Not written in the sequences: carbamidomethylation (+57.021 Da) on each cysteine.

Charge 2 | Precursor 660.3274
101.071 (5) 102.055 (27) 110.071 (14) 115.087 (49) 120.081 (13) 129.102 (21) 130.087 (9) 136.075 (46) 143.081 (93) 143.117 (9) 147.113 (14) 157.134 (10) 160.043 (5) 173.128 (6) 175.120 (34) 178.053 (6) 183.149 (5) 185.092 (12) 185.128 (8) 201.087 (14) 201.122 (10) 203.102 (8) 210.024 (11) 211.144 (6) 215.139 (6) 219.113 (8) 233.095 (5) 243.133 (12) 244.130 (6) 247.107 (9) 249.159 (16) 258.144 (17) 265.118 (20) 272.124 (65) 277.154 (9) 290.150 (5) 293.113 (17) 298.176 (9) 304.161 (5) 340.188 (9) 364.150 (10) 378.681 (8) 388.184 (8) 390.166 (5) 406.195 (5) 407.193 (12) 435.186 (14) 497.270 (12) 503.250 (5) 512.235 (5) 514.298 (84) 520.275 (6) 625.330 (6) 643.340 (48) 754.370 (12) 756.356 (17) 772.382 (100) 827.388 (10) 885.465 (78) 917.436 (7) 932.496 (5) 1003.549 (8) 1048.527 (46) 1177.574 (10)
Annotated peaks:
102.06: imm E
115.09: a2
136.08: imm Y
143.08: b2
175.12: y1
183.15: int. PI-28
201.09: int. AE
211.14: int. PI
215.14: int. LE-28
243.13: int. LE
244.13: a3
249.16: int. YL-28
265.12: int. EY-28
272.12: b3
277.15: int. YL
293.11: int. EY
304.16: y2
340.19: int. EPI
364.15: int. AEY
388.18: int. EYL-18
406.20: int. EYL
407.19: a4
435.19: b4
497.27: y4-17
514.30: y4
625.33: y5-18
643.34: y5
754.37: y6-18
772.38: y6
885.47: y7
1048.53: y8
1177.57: y9
Candidates:
* AAEYLEEPIER - 99%
Modifications: none; Elemental formula: C58H90N14O21; Error: -0.2 ppm; Explained intensity: 75%; Bonds covered: 8 of 10; Neutral mass: 1318.640 Da

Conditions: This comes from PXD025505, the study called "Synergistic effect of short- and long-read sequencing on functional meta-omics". Experimental condition: organism: human gut metagenome; material: feces; clinical group: healthy; extract: protein fraction from sequential DNA/RNA/protein extraction, in-gel tryptic digest. The peptides come from proteins digested with trypsin. Mass spectrometer used: Q Exactive HF.